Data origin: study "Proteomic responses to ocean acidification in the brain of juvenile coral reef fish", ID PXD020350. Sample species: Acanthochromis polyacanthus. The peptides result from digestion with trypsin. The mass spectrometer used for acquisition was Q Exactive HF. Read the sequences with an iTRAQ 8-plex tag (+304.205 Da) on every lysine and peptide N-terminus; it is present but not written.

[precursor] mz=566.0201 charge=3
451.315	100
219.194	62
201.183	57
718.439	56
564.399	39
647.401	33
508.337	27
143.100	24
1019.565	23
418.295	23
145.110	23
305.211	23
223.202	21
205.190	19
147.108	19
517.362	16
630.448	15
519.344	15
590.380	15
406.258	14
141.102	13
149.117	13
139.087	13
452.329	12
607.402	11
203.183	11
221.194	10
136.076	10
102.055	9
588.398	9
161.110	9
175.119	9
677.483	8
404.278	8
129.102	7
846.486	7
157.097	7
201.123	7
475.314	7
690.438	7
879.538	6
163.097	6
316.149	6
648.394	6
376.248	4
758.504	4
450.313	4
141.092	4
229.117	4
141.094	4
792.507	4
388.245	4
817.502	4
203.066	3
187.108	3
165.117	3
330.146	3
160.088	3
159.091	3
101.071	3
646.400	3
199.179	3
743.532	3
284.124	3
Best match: TLAGAVSDLLK (confidence 0.99)
PTMs: only the fixed ones | Elemental formula: C62[13C]14H134N18[15N]2O22 | Error: -0.4 ppm | Share of listed intensity explained: 39% | Bonds covered: 10 of 10 | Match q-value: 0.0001 | Residues the ladder does not order: none
Fragment ions:
451.315	100 y1
219.194	62 n/a
201.183	57 n/a
718.439	56 b5
564.399	39 y2
647.401	33 b4
508.337	27 n/a
143.100	24 n/a
1019.565	23 b8
418.295	23 n/a
145.110	23 n/a
305.211	23 tag ion
223.202	21 n/a
205.190	19 n/a
147.108	19 n/a
517.362	16 n/a
630.448	15 n/a
519.344	15 b2
590.380	15 b3
406.258	14 b1
141.102	13 n/a
149.117	13 n/a
139.087	13 n/a
452.329	12 n/a
607.402	11 n/a
203.183	11 n/a
221.194	10 n/a
136.076	10 n/a
102.055	9 n/a
588.398	9 n/a
161.110	9 n/a
175.119	9 n/a
677.483	8 y3
404.278	8 n/a
129.102	7 n/a
846.486	7 n/a
157.097	7 n/a
201.123	7 n/a
475.314	7 n/a
690.438	7 a5
879.538	6 y5
163.097	6 n/a
316.149	6 int. SDL
648.394	6 n/a
376.248	4 n/a
758.504	4 n/a
450.313	4 n/a
141.092	4 n/a
229.117	4 n/a
141.094	4 n/a
792.507	4 y4
388.245	4 y4-NH3 2+
817.502	4 b6
203.066	3 n/a
187.108	3 n/a
165.117	3 n/a
330.146	3 n/a
160.088	3 n/a
159.091	3 n/a
101.071	3 n/a
646.400	3 n/a
199.179	3 n/a
743.532	3 n/a
284.124	3 n/a